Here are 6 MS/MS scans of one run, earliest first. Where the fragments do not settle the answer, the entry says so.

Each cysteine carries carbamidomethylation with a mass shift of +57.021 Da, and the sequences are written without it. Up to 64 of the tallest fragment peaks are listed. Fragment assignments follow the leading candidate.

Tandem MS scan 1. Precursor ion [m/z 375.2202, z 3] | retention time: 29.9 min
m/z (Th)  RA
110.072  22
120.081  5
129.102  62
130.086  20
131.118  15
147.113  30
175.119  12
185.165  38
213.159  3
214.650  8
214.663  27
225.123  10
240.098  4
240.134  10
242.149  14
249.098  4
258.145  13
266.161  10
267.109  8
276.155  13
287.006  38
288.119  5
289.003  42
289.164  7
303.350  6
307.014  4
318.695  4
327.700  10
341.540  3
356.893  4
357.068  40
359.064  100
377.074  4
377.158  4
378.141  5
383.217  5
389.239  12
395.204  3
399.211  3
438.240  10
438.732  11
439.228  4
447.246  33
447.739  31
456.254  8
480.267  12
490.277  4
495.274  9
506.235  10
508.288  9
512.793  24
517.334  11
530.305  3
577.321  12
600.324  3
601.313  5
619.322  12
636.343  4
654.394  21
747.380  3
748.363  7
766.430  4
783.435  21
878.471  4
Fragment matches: 147.113 -> y1, 276.155 -> y2, 389.239 -> y3, 517.334 -> y4, 654.394 -> y5, 327.700 -> y5^2, 783.435 -> y6, 456.254 -> y7^2, 512.793 -> y8^2, 213.159 -> b2, 129.102 -> y1-H2O, 130.086 -> y1-NH3, 258.145 -> y2-H2O, 318.695 -> y5-H2O^2, 383.217 -> y6-H2O^2, 447.246 -> y7-H2O^2, 447.739 -> y7-NH3^2, 480.267 -> b8-H2O^2, 185.165 -> a2, 395.204 -> EHK internal, 508.288 -> EHKI internal, 110.072 -> imm H
Candidate: VLQEHKIEK
Reliability: likely
Next best: VLQQ[+0.9840]HKIEK, unlikely

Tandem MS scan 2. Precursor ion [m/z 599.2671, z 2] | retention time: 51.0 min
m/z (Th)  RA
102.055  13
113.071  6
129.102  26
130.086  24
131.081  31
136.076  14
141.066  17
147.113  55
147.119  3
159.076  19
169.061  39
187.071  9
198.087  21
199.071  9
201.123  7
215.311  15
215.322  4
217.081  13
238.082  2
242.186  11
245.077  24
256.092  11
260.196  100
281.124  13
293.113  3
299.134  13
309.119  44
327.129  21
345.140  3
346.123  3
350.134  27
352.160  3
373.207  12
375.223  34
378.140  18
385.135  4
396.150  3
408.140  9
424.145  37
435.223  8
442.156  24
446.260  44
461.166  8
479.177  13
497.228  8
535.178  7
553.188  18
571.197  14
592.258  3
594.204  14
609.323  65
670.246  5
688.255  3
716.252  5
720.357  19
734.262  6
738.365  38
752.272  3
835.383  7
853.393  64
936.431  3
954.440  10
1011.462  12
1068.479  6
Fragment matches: none
Candidate: unidentified

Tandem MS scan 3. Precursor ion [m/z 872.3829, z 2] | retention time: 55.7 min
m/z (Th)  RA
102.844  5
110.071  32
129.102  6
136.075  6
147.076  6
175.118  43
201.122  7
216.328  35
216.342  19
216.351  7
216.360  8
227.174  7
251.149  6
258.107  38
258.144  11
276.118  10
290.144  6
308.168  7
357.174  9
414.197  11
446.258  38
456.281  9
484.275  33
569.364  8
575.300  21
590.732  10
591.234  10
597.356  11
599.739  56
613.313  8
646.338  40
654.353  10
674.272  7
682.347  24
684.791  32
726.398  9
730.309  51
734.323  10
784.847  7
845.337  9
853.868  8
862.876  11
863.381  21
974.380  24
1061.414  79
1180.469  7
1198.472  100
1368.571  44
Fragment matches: 175.118 -> y1, 290.144 -> y2, 730.309 -> y5, 845.337 -> y6, 974.380 -> y7, 1061.414 -> y8, 1198.472 -> y9, 599.739 -> y9^2, 1368.571 -> y11, 684.791 -> y11^2, 734.323 -> y12^2, 784.847 -> y13^2, 276.118 -> b3, 682.347 -> b7, 1180.469 -> y9-H2O, 590.732 -> y9-H2O^2, 258.107 -> b3-H2O, 357.174 -> b4-H2O, 414.197 -> b5-H2O, 147.076 -> a2, 654.353 -> a7, 862.876 -> p-H2O^2, 201.122 -> TV internal, 251.149 -> LH internal, 258.144 -> TVG internal, 308.168 -> GLH internal, 110.071 -> imm H, 136.075 -> imm Y, 591.234 -> y9-H2O^2 13C, 863.381 -> p-H2O^2 13C
Candidate: SSTVGLHSEDYYNDR isolated at M+1
Reliability: confident
Elemental formula: C73H107N21O29 | Bond coverage: 10 of 14 | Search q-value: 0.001

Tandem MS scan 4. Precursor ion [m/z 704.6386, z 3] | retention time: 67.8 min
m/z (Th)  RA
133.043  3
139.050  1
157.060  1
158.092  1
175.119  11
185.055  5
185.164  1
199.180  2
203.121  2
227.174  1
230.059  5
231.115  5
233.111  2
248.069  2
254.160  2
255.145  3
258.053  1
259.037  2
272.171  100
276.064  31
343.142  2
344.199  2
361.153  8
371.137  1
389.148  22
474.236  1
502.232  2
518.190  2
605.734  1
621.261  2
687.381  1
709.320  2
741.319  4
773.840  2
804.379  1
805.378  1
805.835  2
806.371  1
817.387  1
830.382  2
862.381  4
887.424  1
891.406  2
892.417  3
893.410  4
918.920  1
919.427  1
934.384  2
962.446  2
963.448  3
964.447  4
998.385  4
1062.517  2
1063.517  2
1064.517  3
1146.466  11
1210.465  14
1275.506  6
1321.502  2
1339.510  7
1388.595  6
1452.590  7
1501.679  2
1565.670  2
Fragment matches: 175.119 -> y1, 272.171 -> y2, 892.417 -> y7, 741.319 -> y12^2, 805.835 -> y13^2, 862.381 -> y14^2, 918.920 -> y15^2, 276.064 -> b2, 389.148 -> b3, 502.232 -> b4, 158.092 -> y1-NH3, 254.160 -> y2-H2O, 255.145 -> y2-NH3, 817.387 -> y6-H2O, 709.320 -> y12-CH4SO^2, 773.840 -> y13-CH4SO^2, 830.382 -> y14-CH4SO^2, 258.053 -> b2-H2O, 371.137 -> b3-H2O, 133.043 -> a1, 248.069 -> a2, 361.153 -> a3, 474.236 -> a4, 199.180 -> IL-CO internal, 227.174 -> IL internal, 919.427 -> y15^2 13C
Candidate: CDILEPDTM[+15.9949]Q[+0.9840]GYERDPR
Reliability: likely

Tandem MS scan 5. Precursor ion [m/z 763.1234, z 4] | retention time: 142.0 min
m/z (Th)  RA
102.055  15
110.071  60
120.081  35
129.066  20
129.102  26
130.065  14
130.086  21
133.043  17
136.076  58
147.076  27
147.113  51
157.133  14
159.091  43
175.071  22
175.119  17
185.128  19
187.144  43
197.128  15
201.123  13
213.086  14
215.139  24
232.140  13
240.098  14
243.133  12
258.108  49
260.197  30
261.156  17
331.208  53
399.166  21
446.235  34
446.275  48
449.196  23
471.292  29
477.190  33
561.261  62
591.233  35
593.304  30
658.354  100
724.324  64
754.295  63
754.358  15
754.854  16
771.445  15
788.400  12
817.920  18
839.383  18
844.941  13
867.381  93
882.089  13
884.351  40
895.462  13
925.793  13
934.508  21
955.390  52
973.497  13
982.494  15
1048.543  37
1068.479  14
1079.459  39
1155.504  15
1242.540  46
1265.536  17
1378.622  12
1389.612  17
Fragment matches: 175.119 -> y1, 232.140 -> y2, 331.208 -> y3, 446.235 -> y4, 561.261 -> y5, 724.324 -> y6, 884.351 -> y7, 955.390 -> y8, 1068.479 -> y9, 1155.504 -> y10, 1242.540 -> y11, 1389.612 -> y12, 102.055 -> imm E, 110.071 -> imm H, 120.081 -> imm F, 133.043 -> imm C(cam), 136.076 -> imm Y
Candidate: GSTLESLTHLNVLEYFSSIACYDDVGR isolated at M+3
Reliability: probable
Elemental formula: C133H204N34O46S | Bond coverage: 12 of 26 | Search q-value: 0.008

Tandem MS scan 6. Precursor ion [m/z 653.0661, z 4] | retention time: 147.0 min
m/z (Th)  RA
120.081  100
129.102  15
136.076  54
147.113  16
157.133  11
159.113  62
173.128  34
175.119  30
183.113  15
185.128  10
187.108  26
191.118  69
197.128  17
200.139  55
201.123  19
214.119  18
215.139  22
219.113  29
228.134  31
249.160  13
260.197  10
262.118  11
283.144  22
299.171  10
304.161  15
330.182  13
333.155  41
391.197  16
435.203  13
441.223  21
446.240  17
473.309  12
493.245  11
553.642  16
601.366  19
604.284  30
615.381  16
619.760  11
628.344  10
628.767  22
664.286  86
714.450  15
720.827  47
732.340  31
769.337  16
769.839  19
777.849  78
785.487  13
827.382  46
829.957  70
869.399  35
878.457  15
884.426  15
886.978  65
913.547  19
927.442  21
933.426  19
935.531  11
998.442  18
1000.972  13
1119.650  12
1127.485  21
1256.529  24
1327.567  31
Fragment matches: 175.119 -> y1, 304.161 -> y2, 604.284 -> y4, 732.340 -> y5, 869.399 -> y6, 435.203 -> y6^2, 998.442 -> y7, 1127.485 -> y8, 1256.529 -> y9, 628.767 -> y9^2, 1327.567 -> y10, 664.286 -> y10^2, 720.827 -> y11^2, 777.849 -> y12^2, 827.382 -> y13^2, 927.442 -> y15^2, 1000.972 -> y16^2, 219.113 -> b2, 333.155 -> b3, 446.240 -> b4, 619.760 -> y9-H2O^2, 769.337 -> y12-NH3^2, 191.118 -> a2, 157.133 -> LA-CO internal, 173.128 -> SL-CO internal, 183.113 -> SL-H2O internal, 185.128 -> LA internal, 200.139 -> NL-CO internal, 201.123 -> SL internal, 214.119 -> VN internal, 228.134 -> NL internal, 262.118 -> FN internal, 299.171 -> NLA internal, 391.197 -> NLY internal, 120.081 -> imm F, 136.076 -> imm Y, 769.839 -> y12-NH3^2 13C
Candidate: AFNLYFSLVNLAEEEHQFH[+15.9949]ER
Reliability: possible

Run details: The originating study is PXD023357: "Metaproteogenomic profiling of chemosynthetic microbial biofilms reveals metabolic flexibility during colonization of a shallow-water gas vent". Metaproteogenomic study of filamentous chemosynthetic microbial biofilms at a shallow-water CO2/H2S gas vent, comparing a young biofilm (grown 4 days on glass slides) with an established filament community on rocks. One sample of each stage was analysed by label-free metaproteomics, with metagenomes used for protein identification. Conditions of this sample: organism: microbial mat metagenome (Epsilon- and Gammaproteobacteria); material: filamentous microbial biofilm; setting: shallow-water marine gas vent, about 3 m depth; extract: total protein, Laemmli buffer and urea, in-gel trypsin digest; method: label-free nanoLC-MS/MS, C18, Q Exactive HF, data-dependent acquisition. The protease used was trypsin.